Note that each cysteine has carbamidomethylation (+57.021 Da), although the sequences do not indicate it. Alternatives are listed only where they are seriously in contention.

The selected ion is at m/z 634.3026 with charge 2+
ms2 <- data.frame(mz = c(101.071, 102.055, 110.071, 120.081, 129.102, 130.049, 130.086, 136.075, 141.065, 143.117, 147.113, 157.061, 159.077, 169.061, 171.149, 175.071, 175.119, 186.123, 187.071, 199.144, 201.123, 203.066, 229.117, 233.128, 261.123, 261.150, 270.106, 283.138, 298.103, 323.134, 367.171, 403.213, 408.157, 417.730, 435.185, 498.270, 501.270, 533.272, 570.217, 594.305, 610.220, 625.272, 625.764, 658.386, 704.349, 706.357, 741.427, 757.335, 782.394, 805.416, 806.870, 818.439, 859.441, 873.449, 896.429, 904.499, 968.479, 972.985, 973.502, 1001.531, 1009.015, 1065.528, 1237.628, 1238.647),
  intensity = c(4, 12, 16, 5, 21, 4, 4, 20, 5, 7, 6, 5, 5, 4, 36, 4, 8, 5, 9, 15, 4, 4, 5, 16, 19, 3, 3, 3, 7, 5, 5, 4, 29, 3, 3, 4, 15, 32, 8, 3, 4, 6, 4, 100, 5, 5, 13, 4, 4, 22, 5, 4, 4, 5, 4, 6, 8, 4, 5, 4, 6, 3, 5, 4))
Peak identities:
175.12  y1
658.39  y6
805.42  y7
403.21  y7++
968.48  y8
1065.53  y9
533.27  y9++
203.07  b2
610.22  b5
741.43  y7-CH4SO
501.27  y9-CH4SO++
175.07  a2
408.16  int. PYM(ox)
136.08  imm. Y
Call: SDPYM(ox)PLSSVR (prob. 0.99)
Modifications: oxidation on M5
Chemical formula: C54H86N14O19S
Calculated mass: 1266.5914 Da
Bonds covered: 5 of 10
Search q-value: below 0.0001
Protein: Metal-dependent hydrolase (BATR1942_01415, A0ABM5LTS1)
Residues: 2-12

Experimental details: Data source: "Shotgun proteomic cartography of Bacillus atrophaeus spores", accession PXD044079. The sample material stems from Bacillus atrophaeus ATCC 9372. Sample details: strain: ATCC 9372; material: spores; extract: SDS-PAGE single band, trypsin digest. The protease here was trypsin. Analysis was carried out on Q Exactive HF.